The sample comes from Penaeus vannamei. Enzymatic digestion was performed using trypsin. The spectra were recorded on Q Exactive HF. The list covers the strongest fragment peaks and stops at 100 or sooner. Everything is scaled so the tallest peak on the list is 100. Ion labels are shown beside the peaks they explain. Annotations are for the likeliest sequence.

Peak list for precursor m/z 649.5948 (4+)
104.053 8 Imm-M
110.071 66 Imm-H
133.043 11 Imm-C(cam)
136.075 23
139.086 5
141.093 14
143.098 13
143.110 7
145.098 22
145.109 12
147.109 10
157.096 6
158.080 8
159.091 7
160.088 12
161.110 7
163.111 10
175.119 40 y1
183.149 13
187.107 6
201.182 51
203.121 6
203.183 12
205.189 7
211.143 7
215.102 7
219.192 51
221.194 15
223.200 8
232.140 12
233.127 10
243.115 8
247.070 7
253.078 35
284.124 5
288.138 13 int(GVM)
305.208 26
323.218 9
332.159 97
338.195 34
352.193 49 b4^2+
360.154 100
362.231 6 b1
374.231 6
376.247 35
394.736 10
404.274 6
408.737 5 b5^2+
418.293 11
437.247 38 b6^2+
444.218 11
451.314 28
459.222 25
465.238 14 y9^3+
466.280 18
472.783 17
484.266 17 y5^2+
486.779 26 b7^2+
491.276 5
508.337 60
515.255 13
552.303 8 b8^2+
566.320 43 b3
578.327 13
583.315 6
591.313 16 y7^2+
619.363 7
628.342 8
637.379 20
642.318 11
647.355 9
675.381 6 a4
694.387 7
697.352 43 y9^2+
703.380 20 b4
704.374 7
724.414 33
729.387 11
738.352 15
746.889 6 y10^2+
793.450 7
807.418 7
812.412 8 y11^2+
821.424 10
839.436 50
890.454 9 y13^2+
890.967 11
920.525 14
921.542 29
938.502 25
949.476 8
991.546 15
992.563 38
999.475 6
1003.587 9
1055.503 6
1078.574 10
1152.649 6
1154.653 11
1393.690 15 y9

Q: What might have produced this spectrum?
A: [+304.2054]-GFGHIGVMVPDVDK[+304.2054]AC[+57.0215]ER [99%]